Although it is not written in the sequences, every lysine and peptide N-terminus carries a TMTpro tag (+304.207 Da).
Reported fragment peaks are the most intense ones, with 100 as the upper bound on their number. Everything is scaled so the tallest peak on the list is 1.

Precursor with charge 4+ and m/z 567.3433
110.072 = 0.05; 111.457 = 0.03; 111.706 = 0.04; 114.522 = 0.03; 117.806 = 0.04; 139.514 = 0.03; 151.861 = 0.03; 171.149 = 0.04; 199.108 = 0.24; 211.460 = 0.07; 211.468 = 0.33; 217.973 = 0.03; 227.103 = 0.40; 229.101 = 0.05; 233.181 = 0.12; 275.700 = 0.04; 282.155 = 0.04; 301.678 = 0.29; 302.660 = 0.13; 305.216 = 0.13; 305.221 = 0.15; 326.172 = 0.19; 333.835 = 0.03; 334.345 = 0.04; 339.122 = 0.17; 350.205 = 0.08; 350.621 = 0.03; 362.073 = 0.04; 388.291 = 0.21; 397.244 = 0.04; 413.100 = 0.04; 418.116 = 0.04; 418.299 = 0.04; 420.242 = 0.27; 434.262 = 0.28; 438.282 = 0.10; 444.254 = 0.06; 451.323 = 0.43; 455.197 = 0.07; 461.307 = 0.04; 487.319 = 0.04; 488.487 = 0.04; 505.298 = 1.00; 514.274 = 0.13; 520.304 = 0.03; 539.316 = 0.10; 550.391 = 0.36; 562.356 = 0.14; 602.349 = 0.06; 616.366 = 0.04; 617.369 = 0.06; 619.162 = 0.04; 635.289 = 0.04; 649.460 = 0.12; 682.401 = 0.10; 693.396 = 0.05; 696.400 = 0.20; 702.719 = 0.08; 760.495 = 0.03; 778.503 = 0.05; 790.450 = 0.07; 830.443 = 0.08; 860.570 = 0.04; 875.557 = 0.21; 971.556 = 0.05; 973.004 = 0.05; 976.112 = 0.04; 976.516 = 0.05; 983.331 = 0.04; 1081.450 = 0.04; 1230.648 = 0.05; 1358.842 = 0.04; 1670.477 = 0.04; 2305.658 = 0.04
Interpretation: EAPPMEKPEVVK - secure
Chemical formula: C84[13C]21H175N17[15N]6O28S; Precursor error: +9.5 ppm; Bonds covered: 9 of 11; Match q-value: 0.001; From protein: Small ribosomal subunit protein uS19 (Rps15, P62843); Location: 66-77; Organism: Mus musculus; Residues whose order the peaks leave open: P4-M5, E6-K7
Assigned peaks: 275.700 is y2^2+, 305.216 is tag ion, 326.172 is internal PEV, 434.262 is b1, 438.282 is y5^2+, 451.323 is y1, 455.197 is internal PPME, 505.298 is b2, 550.391 is y2, 602.349 is b3, 649.460 is y3, 693.396 is internal MEK, 696.400 is b7^2+, 760.495 is y4-H2O, 778.503 is y4, 790.450 is internal PMEK, 830.443 is b5, 875.557 is y5

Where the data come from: The sample was prepared from Mus musculus. Conditions of this sample: material: whole brain. The peptides result from digestion with trypsin. Spectra were recorded on Q Exactive HF-X using HCD fragmentation.